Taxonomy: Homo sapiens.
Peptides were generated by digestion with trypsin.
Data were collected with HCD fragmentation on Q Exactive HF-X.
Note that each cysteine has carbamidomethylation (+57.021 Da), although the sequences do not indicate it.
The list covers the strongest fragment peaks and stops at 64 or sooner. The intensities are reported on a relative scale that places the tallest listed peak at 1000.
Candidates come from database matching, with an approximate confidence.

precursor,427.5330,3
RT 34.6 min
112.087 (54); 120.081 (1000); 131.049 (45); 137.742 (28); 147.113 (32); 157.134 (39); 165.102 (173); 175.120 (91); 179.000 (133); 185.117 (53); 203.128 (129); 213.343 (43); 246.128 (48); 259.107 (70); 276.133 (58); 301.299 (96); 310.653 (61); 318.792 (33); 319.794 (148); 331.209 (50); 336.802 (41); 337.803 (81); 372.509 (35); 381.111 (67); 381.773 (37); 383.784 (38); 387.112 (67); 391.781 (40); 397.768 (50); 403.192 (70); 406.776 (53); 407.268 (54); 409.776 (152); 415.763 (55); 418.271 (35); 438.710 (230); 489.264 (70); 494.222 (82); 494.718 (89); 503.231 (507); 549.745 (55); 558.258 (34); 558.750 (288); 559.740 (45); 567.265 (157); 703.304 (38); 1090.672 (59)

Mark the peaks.
  175.120 y1 +R
  246.128 y3++ +CR
  310.653 y4++ +E
  403.192 y6++ +AN
  438.710 y7++ +A
  503.231 y8++ +E
  567.265 y9++ +Q
  276.133 b2 +FQ
  494.222 y8-H2O++
  494.718 y8-NH3++
  558.258 y9-H2O++
  558.750 y9-NH3++
  259.107 b2-NH3
  112.087 immonium R-NH3
  120.081 immonium F

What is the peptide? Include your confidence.
FQEAANECRR
Posterior probability: 0.99

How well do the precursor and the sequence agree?
From the calculated m/z, 427.5315, an error of +3.4 ppm follows.

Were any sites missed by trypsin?
1 missed, following R9.

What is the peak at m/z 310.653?
Peak m/z 310.653 -> y4++: the last 4 residues (ECRR), charge 2+.

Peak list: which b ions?
b2.